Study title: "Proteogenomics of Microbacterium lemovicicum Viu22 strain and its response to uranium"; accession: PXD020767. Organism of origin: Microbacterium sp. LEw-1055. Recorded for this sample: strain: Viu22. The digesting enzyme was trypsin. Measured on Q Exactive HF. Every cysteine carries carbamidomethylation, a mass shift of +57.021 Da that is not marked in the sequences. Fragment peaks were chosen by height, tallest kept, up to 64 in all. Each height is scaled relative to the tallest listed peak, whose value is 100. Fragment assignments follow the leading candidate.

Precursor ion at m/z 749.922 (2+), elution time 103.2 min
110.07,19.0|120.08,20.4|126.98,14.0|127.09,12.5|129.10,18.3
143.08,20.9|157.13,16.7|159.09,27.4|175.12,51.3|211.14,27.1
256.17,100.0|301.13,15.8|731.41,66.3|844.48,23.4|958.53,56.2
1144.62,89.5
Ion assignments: 175.12 [y(1)]; 731.41 [y(7)]; 844.48 [y(8)]; 958.53 [y(9)]; 1144.62 [y(10)]; 143.08 [b(2)]; 256.17 [b(3)]; 301.13 [int. WN]; 159.09 [imm(W)]
Likeliest peptide: AALVWNIATAELAR (almost certain, 99%)
Chemical formula: C68H111N19O19
Share of listed intensity explained: 78%
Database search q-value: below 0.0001
Measured neutral mass: 1497.829 Da